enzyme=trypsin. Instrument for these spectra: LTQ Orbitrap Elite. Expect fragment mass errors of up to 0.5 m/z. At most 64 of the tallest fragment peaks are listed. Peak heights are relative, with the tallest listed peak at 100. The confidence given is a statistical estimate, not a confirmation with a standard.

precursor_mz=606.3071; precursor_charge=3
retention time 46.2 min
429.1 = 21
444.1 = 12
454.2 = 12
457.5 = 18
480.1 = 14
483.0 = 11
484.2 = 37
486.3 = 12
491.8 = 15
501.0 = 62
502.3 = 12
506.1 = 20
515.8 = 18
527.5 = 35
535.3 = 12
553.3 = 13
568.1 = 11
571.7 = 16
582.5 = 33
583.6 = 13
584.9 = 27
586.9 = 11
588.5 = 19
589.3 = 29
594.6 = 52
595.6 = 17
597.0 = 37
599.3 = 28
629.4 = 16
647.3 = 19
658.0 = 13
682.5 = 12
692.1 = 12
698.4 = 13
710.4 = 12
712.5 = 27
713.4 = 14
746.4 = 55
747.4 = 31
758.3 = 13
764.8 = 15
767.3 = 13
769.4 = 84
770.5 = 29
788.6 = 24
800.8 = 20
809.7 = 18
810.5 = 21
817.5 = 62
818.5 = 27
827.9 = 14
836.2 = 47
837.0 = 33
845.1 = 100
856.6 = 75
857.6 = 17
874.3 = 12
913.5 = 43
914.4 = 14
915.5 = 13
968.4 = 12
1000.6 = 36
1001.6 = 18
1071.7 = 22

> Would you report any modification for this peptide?
None.

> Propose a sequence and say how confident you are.
KASSEGSVASGSGLDSLHK (prob. 99%)

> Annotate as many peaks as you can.
- y(4), 484.2
- y(5), 599.3
- y(6), 712.5
- y(7), 769.4
- y(8), 856.6
- y(9), 913.5
- y(9)(2+), 457.5
- y(10), 1000.6
- y(10)(2+), 501.0
- y(11), 1071.7
- y(14)(2+), 658.0
- y(17)(2+), 809.7
- y(18)(2+), 845.1
- b(7), 647.3
- b(8), 746.4
- b(9), 817.5
- b(13)(2+), 553.3
- b(18)(2+), 836.2
- b(5)-NH3, 486.3
- y(13)(2+) or b(7)-H2O, 629.4
- y(6) M+1, 713.4
- b(8) M+1, 747.4
- y(7) M+1, 770.5
- b(9) M+1, 818.5
- y(8) M+1, 857.6
- y(9) M+1, 914.4
- y(10) M+1, 1001.6

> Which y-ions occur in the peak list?
y4, y5, y6, y7, y8, y9, y10, y11, y14, y17 and y18.

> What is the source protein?
Actin related protein 2/3 complex subunit 1B (ARPC1B, A0A8C0RL57), residues 461 to 479.

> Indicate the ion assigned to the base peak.
At m/z 845.1: y(18)(2+), corresponding to the last 18 residues (ASSEGSVASGSGLDSLHK), charge 2+.